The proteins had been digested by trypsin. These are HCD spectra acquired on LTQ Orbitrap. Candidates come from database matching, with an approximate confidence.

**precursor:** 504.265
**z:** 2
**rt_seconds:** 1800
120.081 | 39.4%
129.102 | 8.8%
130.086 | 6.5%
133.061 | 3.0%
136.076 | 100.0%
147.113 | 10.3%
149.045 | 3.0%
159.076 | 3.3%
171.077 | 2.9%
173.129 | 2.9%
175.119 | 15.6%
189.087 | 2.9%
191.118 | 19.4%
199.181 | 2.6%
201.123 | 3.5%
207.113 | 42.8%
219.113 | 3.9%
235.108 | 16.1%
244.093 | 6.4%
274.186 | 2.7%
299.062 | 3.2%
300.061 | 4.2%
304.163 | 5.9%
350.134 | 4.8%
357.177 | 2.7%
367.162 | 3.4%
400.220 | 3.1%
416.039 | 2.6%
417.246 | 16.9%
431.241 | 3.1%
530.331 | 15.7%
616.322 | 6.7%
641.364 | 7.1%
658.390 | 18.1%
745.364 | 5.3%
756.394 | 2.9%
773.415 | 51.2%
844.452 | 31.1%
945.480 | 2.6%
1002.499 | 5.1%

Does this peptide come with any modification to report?
Nope.

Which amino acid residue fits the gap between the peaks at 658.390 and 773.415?
That is a gap of 115.025, so it matches aspartate (D) (residue mass 115.027).

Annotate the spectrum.
175.119 → y1 +R
304.163 → y2 +E
417.246 → y3 +L
530.331 → y4 +I
658.390 → y5 +Q
773.415 → y6 +D
844.452 → y7 +A
235.108 → b2 +YA
350.134 → b3 +D
400.220 → y3-NH3
641.364 → y5-NH3
756.394 → y6-NH3
207.113 → a2
244.093 → DQ internal
357.177 → DQI internal
136.076 → immonium Y

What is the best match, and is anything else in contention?
YADQILER, firm, 99%

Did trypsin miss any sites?
None were missed.

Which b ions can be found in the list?
b2 and b3.

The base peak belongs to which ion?
That peak, m/z 136.076, is immonium Y: the immonium ion of tyrosine.

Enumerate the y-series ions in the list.
y1, y2, y3, y4, y5, y6 and y7.